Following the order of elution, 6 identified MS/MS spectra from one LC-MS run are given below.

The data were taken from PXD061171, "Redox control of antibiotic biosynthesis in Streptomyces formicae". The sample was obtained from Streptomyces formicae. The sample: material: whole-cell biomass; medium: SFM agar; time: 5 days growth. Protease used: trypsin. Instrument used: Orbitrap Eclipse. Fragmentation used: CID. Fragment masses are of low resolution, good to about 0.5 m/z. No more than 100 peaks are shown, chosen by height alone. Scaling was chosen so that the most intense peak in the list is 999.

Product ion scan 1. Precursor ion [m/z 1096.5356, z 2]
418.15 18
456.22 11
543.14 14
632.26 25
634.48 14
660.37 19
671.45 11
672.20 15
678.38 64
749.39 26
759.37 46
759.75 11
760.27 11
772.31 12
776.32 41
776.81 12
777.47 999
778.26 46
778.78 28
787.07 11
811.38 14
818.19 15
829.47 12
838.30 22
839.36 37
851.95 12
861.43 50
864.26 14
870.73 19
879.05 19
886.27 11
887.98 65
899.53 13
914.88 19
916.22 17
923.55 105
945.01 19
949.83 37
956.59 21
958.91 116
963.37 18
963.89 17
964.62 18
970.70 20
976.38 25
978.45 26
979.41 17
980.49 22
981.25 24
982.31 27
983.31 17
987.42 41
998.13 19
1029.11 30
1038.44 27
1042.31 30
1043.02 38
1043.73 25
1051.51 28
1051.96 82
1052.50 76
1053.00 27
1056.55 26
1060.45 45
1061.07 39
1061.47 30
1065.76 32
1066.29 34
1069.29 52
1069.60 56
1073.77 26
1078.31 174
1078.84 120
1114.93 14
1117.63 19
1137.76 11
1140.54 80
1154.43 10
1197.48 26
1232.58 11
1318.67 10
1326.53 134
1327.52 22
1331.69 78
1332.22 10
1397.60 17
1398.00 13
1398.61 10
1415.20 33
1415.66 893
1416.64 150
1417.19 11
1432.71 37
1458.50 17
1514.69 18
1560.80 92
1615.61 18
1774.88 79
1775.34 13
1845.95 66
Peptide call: [TMTpro]-SGQTVPENDVTQDVAAGEA
Reliability: 99%
Close rivals: none close
Peak identities: 632.26 (y7), 861.43 (y9), 1415.66 (y14), 678.38 (b4), 777.47 (b5), 1331.69 (b10), 1432.71 (b11), 1560.80 (b12), 1774.88 (b14), 1845.95 (b15), 759.37 (b5-H2O), 749.39 (a5), 1416.64 (y14 isotope)

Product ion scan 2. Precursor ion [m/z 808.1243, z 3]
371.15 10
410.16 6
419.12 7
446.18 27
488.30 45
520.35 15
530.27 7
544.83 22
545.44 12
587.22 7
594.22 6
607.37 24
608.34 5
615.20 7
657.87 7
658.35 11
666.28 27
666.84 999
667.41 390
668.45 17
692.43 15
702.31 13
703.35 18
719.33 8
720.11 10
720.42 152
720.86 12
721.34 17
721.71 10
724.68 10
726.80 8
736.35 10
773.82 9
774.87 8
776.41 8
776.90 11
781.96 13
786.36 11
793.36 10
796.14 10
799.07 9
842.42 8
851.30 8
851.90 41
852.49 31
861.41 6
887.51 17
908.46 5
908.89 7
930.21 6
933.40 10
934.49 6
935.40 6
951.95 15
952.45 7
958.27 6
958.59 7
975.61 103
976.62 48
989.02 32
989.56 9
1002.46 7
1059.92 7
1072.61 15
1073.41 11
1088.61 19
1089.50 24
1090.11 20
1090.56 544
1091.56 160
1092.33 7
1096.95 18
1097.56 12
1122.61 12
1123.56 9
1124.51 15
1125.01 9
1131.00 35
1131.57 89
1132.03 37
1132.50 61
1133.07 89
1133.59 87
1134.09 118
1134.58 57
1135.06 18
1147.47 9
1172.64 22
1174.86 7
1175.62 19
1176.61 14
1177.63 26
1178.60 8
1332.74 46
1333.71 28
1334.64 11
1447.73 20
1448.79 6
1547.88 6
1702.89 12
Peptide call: [TMTpro]-NTSLPGTDPFLPK[TMTpro]PSSR
Reliability: 99%
Close rivals: none close
Peak identities: 446.18 (y4), 975.61 (y6), 544.83 (y7 2+), 1332.74 (y9), 666.84 (y9 2+), 851.90 (y13 2+), 607.37 (b3), 720.42 (b4), 1090.56 (b8), 989.02 (b13 2+), 608.34 (b3 isotope), 976.62 (y6 isotope), 1091.56 (b8 isotope), 1333.71 (y9 isotope)

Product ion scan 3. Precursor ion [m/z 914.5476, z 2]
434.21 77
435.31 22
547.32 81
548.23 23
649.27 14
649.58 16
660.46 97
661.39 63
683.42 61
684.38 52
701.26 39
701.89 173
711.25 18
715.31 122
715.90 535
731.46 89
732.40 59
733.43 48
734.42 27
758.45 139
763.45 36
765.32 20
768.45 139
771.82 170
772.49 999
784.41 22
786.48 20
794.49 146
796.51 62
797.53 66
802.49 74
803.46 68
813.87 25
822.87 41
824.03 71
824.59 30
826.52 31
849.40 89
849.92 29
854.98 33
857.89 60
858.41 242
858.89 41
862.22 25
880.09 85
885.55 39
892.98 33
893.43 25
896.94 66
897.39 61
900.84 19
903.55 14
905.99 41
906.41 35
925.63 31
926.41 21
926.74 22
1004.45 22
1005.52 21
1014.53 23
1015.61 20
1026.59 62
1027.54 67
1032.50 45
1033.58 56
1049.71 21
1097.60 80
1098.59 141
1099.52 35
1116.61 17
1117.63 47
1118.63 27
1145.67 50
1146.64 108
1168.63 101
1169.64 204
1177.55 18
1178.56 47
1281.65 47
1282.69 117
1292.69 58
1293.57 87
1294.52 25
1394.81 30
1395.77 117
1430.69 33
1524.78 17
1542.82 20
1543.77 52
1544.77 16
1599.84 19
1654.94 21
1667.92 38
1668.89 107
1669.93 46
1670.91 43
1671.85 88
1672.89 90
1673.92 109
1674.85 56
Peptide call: [TMTpro]-ELLAATELPVAAVAR
Reliability: 90%
Close rivals: none close
Peak identities: 683.42 (y7), 796.51 (y8), 925.63 (y9), 1026.59 (y10), 1097.60 (y11), 1168.63 (y12), 1281.65 (y13), 434.21 (b1), 547.32 (b2), 660.46 (b3), 731.46 (b4), 802.49 (b5), 903.55 (b6), 1032.50 (b7), 1145.67 (b8), 784.41 (b5-H2O), 885.55 (b6-H2O), 1014.53 (b7-H2O), 435.31 (b1 isotope), 548.23 (b2 isotope)

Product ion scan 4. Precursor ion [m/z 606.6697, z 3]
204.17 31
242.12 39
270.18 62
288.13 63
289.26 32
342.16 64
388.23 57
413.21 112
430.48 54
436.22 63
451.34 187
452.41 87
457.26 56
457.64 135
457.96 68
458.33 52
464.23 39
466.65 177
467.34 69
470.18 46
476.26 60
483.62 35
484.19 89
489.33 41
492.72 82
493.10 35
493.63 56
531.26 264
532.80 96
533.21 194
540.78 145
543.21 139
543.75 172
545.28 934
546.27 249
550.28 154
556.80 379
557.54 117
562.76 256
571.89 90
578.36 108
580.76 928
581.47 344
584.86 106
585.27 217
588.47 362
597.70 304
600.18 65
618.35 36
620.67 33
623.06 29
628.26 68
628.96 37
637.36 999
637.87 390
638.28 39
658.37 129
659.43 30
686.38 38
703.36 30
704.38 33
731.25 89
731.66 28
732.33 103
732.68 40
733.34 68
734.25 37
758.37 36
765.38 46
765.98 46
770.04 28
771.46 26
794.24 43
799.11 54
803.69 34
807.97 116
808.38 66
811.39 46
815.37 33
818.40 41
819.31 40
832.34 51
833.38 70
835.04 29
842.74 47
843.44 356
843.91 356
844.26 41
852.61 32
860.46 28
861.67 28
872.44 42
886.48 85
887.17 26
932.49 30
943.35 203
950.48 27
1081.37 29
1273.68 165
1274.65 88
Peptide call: [TMTpro]-LAEGGTVEVLPPFAGG
Reliability: 90%
Close rivals: none close
Peak identities: 204.17 (y3), 545.28 (y6), 658.37 (y7), 886.48 (y9), 489.33 (b2), 618.35 (b3), 732.33 (b5), 833.38 (b6), 932.49 (b7), 531.26 (b8 2+), 580.76 (b9 2+), 1273.68 (b10), 637.36 (b10 2+), 807.97 (b13 2+), 843.91 (b14 2+), 571.89 (b9-H2O 2+), 546.27 (y6 isotope), 659.43 (y7 isotope), 1274.65 (b10 isotope)

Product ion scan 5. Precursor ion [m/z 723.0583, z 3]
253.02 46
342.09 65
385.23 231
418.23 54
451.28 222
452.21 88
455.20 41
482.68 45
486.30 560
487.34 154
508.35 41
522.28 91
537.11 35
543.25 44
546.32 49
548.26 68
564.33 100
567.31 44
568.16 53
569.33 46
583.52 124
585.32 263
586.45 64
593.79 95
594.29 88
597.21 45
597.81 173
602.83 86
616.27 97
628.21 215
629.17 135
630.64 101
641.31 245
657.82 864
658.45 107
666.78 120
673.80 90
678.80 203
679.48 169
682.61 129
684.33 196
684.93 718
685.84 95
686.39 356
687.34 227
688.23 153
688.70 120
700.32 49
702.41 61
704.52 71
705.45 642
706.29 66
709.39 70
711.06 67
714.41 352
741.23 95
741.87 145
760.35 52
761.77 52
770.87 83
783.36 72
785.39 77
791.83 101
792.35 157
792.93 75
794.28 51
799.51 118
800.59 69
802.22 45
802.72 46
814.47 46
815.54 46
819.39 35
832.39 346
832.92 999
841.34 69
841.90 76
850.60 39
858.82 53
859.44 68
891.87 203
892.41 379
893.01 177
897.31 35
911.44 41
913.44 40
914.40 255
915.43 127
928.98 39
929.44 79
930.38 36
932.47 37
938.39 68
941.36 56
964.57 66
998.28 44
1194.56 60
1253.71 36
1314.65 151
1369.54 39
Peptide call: [TMTpro]-M[Oxidation]SVFEPDELITVTPLR
Reliability: 90%
Close rivals: none close
Peak identities: 385.23 (y3), 486.30 (y4), 585.32 (y5), 686.39 (y6), 799.51 (y7), 1253.71 (y11), 785.39 (b4), 914.40 (b5), 628.21 (b8 2+), 684.93 (b9 2+), 741.87 (b10 2+), 792.35 (b11 2+), 892.41 (b13 2+), 567.31 (y5-H2O), 832.39 (b12-H2O 2+), 487.34 (y4 isotope), 586.45 (y5 isotope), 800.59 (y7 isotope), 915.43 (b5 isotope)

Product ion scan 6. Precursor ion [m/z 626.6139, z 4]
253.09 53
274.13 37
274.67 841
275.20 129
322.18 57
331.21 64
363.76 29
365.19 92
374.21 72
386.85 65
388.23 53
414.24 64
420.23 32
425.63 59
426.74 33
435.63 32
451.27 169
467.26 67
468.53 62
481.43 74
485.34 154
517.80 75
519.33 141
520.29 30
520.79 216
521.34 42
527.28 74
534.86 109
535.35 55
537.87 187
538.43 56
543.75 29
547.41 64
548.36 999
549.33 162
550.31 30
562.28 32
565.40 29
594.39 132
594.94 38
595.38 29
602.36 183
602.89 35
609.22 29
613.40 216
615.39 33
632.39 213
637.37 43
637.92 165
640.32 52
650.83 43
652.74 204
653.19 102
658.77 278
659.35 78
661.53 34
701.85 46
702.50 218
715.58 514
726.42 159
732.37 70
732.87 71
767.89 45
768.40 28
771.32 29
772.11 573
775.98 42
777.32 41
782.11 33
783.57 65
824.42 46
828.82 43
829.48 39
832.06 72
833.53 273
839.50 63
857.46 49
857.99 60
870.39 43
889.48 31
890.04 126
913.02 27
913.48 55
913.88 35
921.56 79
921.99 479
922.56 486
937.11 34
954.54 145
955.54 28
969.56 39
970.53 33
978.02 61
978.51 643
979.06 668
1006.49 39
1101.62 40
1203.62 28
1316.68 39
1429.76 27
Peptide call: [TMTpro]-STFTEVAYLLINGELPK[TMTpro]
Reliability: 99%
Close rivals: none close
Peak identities: 451.27 (y1), 548.36 (y2), 274.67 (y2 2+), 661.53 (y3), 537.87 (y7 2+), 594.39 (y8 2+), 640.32 (b3), 870.39 (b5), 969.56 (b6), 485.34 (b6 2+), 520.79 (b7 2+), 1203.62 (b8), 602.36 (b8 2+), 1316.68 (b9), 658.77 (b9 2+), 1429.76 (b10), 715.58 (b10 2+), 772.11 (b11 2+), 921.99 (b14 2+), 978.51 (b15 2+), 549.33 (y2 isotope)